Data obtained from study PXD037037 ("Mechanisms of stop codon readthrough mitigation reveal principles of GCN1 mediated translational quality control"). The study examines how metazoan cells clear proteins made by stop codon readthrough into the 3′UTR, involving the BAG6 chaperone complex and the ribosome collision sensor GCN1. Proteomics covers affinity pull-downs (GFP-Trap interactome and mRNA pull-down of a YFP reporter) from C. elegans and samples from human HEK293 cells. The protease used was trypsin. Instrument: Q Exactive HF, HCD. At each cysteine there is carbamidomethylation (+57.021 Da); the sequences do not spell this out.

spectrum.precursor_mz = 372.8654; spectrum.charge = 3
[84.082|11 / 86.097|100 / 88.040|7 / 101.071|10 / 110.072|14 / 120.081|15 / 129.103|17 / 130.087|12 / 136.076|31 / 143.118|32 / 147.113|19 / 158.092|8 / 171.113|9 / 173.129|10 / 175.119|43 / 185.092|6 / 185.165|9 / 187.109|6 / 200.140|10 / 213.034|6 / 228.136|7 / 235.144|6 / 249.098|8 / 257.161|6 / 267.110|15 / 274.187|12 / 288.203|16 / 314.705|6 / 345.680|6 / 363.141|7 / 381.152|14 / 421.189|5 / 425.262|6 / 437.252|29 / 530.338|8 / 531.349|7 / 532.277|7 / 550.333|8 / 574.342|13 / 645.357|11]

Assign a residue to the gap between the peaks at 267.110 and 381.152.
The peaks are 114.042 apart, matching asparagine (N) with residue mass 114.043.

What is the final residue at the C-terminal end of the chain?
Arginine [R].

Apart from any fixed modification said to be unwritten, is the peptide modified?
None.

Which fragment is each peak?
L/I immonium: 86.097
H immonium: 110.072
Y immonium: 136.076
y1-NH3: 158.092
y1: 175.119
internal VS: 187.109
b2-H2O: 249.098
y2-NH3: 257.161
b2: 267.110
y2: 274.187
b3-H2O: 363.141
b3: 381.152
y3: 437.252
y4: 550.333

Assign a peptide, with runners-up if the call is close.
EHNVSIYVR, very strong

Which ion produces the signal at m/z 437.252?
That's y3 at m/z 437.252, in other words the last 3 residues (YVR), charge 1+.

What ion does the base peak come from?
At m/z 86.097: L/I immonium, corresponding to the immonium ion of leucine or isoleucine.

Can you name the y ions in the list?
y1, y2, y3 and y4.

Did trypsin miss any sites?
No, none.